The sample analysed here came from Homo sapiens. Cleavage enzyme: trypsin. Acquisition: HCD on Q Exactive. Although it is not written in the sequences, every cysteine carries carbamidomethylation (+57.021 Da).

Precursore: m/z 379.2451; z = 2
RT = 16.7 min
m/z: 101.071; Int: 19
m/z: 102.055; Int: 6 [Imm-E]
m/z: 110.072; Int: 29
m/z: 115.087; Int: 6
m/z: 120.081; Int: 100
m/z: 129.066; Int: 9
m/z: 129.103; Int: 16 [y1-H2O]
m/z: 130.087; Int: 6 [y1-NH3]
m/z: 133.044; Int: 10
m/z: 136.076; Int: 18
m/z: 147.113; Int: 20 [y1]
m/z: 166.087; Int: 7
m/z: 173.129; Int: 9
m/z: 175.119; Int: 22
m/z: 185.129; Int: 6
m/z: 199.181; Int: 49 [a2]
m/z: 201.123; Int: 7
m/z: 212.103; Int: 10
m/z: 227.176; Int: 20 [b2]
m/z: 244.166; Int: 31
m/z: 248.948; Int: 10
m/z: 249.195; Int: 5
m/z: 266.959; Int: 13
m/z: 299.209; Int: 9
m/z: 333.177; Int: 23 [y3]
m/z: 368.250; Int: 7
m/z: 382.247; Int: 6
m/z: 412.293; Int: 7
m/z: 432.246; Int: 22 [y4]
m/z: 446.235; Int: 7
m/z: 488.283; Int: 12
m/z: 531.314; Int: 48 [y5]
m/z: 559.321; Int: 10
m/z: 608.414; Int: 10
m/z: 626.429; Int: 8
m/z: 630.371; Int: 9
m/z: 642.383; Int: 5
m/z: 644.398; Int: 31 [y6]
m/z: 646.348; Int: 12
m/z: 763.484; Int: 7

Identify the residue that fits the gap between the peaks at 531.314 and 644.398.
The difference is 113.084, which corresponds to leucine or isoleucine (L/I), residue mass 113.084.

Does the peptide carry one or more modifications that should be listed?
None.

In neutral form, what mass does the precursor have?
756.476 Da; that is (m/z − 1.00728) times 2.

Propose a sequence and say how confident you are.
ILVVGEK (prob. 0.99)

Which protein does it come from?
Threonine--tRNA ligase 2, cytoplasmic (TARS3, A2RTX5), residues 752 to 758; the same sequence is also encoded elsewhere (other genes: 1).

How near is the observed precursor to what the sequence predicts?
The error is +1.5 ppm relative to the theoretical m/z of 379.2445.

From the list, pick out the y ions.
y1, y3, y4, y5 and y6.